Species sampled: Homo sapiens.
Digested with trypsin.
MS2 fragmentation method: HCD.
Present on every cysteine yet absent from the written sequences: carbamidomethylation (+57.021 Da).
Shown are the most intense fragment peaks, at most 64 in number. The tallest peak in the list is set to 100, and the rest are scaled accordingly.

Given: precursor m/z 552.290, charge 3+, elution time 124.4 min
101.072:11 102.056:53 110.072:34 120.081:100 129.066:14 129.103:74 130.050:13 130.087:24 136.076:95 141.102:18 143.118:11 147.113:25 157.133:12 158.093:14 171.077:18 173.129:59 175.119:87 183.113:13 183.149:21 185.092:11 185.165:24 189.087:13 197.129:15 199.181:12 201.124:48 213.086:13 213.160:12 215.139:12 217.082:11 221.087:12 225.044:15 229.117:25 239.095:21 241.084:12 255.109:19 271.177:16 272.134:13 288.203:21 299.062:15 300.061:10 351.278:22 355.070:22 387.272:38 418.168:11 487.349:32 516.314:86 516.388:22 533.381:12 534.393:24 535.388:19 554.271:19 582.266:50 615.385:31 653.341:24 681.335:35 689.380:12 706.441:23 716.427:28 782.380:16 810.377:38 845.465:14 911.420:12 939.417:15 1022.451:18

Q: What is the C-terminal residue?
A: It is arginine (R).

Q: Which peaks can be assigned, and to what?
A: 175.12: y1 +R; 288.20: y2 +I; 387.27: y3 +V; 516.31: y4 +E; 615.39: y5 +V; 716.43: y6 +T; 845.47: y7 +E; 272.13: b2 +DR; 582.27: b4 +YF; 681.34: b5 +V; 810.38: b6 +E; 939.42: b7 +E; 158.09: y1-NH3; 271.18: y2-NH3; 255.11: b2-NH3; 418.17: b3-NH3; 1022.45: b8-H2O; 554.27: a4; 653.34: a5; 782.38: a6; 911.42: a7; 173.13: TV-CO internal; 183.11: TV-H2O internal; 185.17: VI-CO internal; 201.12: TV internal; 213.16: VI internal; 229.12: VE internal; 102.06: E immonium; 120.08: F immonium; 136.08: Y immonium

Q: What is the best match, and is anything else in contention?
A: DRYFVEETVEVIR (0.90)

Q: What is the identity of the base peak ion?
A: Identity of m/z 120.081: F immonium - the immonium ion of phenylalanine.